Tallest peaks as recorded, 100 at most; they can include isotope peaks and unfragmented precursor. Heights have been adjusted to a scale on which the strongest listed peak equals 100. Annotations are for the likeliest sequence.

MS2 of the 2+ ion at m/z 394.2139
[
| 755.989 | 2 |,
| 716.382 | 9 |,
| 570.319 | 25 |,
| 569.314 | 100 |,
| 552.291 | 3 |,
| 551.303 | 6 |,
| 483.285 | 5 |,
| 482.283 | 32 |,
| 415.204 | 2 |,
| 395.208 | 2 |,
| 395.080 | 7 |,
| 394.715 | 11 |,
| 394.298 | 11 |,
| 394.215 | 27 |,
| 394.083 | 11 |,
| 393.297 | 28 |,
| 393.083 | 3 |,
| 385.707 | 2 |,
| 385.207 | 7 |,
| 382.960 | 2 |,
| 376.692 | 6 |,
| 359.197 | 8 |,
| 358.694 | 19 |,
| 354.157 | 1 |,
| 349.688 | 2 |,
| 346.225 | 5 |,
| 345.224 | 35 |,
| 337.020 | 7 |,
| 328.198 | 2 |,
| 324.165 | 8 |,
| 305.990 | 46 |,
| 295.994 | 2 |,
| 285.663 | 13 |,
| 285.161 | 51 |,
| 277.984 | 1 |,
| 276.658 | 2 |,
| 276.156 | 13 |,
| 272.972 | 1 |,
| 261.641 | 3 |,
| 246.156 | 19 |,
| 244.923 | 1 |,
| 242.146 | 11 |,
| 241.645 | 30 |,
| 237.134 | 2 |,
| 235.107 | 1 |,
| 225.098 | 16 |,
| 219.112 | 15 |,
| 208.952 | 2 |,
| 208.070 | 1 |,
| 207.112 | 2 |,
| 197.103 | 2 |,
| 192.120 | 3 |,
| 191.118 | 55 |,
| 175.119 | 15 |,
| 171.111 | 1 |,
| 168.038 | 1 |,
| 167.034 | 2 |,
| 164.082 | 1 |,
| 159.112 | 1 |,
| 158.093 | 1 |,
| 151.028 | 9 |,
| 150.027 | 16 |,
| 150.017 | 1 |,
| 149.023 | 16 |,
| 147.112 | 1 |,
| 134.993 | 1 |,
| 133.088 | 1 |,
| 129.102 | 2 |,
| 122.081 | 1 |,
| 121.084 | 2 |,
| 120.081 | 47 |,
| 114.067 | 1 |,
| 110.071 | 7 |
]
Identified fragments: y1 +R at 175.119; y2 +A at 246.156; y3 +V at 345.224; y4 +H at 482.283; y4^2 at 241.645; y5 +S at 569.314; y5^2 at 285.161; y6 +F at 716.382; y6^2 at 358.694; b2 +AF at 219.112; y1-NH3 at 158.093; y3-NH3 at 328.198; y5-H2O at 551.303; y5-NH3 at 552.291; y5-H2O^2 at 276.156; y6-H2O^2 at 349.688; a2 at 191.118; parent-H2O^2 at 385.207; parent^2 at 394.215; int. VA at 171.111; int. SH-CO at 197.103; int. FS-CO at 207.112; int. SH at 225.098; int. FS at 235.107; int. HV at 237.134; int. SHV at 324.165; immonium H at 110.071; immonium F at 120.081; immonium F M+1 at 121.084; a2 M+1 at 192.120; y4^2 M+1 at 242.146; y5-H2O^2 M+1 at 276.658; y5^2 M+1 at 285.663; y3 M+1 at 346.225; y6^2 M+1 at 359.197; parent-H2O^2 M+1 at 385.707; parent^2 M+1 at 394.715; y4 M+1 at 483.285; y5 M+1 at 570.319
Best candidate: AFSHVAR (prob. 0.99)
PTMs: none
Formula: C35H54N12O9
Explained intensity: 76%
From protein: Regulation of nuclear pre-mRNA domain-containing protein 1B (RPRD1B, Q9NQG5)
Protein positions: 88-94
Organism: Homo sapiens
Neutral mass: 786.413 Da

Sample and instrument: Sample origin: Homo sapiens. Note that fragmentation was by HCD.